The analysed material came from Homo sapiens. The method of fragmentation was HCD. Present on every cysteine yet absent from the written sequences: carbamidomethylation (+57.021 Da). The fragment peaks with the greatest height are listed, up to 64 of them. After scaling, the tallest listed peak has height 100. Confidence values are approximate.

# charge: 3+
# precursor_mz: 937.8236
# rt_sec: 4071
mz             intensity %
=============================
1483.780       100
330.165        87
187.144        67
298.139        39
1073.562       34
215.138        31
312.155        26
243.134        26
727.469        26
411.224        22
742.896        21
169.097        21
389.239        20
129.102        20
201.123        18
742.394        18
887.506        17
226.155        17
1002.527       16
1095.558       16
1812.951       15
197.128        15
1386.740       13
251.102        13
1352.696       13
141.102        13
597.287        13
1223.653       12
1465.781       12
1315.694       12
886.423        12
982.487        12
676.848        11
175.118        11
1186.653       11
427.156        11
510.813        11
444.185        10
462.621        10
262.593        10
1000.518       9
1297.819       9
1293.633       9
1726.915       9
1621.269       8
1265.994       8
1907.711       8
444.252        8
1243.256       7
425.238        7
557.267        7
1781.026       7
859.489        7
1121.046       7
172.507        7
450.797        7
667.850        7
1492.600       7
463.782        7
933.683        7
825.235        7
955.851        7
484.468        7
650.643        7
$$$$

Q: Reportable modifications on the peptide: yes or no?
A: The answer is no.

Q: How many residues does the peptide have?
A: Residue count: 25.

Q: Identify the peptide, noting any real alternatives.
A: TLDLSNNQLSEIPAELADCPKLKEI (0.99)

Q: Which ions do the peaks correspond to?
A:
PA-28 internal 141.102
PA internal 169.097
a2 187.144
b2-18 197.128
LS internal 201.123
b2 215.138
PK internal 226.155
y2-18 243.134
PAE internal 298.139
b3-18 312.155
b3 330.165
y3 389.239
EIPA internal 411.224
b4-18 425.238
SNNQ internal 444.185
y7^2+ 444.252
PAELAD internal 597.287
y6 727.469
y13^2+ 742.394
y13^2+ iso1 742.896
b8 886.423
y7 887.506
b9-17 982.487
y8 1002.527
y9 1073.562
y10 1186.653
y11 1315.694
y12 1386.740
y13-18 1465.781
y13 1483.780
y16 1812.951